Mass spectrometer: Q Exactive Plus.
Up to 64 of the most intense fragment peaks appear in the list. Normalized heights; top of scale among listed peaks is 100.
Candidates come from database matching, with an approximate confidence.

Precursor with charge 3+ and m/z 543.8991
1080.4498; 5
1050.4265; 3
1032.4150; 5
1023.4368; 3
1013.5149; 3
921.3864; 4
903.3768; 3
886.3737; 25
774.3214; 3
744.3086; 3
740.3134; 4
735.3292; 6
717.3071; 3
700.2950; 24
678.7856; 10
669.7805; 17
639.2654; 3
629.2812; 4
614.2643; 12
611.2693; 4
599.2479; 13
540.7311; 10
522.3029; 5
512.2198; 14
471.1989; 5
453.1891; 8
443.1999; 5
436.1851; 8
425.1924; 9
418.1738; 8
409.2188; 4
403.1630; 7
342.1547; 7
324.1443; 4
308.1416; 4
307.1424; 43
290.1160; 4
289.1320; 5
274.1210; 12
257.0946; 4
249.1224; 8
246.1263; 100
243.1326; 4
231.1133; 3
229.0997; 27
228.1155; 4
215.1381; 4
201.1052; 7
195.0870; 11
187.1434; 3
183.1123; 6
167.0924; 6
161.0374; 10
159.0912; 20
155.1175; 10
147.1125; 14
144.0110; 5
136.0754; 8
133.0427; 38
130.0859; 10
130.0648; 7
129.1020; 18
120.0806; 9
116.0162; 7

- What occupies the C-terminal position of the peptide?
  The residue is lysine (K).

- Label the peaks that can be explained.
  246.1263: a2, 307.1424: y2, 133.0427: a1, 886.3737: y6, 700.2950: y5, 159.0912: immonium W, 129.1020: y1-H2O, 669.7805: y10-H2O 2+, 147.1125: y1, 512.2198: y7 2+, 599.2479: y4, 614.2643: y9 2+, 274.1210: b2, 195.0870: int(GH), 678.7856: y10 2+, 540.7311: y8 2+, 130.0859: y1-NH3, 120.0806: immonium F, 425.1924: int(HWT), 136.0754: immonium Y, 418.1738: y3-H2O, 436.1851: y3, 342.1547: int(FGH), 403.1630: b3, 167.0924: int(GH-CO), 735.3292: y11 2+, 289.1320: y2-H2O, 1080.4498: y8, 471.1989: int(EFGH), 324.1443: int(HW), 243.1326: int(LE), 290.1160: y2-NH3, 308.1416: y2 M+1, 215.1381: int(LE-CO), 744.3086: b6, 1023.4368: y7

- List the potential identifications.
  C[+57.0215]LEFGHWTYEC[+57.0215]K, 99%

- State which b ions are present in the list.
  b2, b3 and b6.

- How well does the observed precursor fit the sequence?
  The mass error is +0.2 ppm, as the calculated m/z is 543.8990.

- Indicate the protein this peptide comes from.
  Zinc finger CCHC domain-containing protein 10 (Zcchc10, Q9CX48), residues 26 to 37.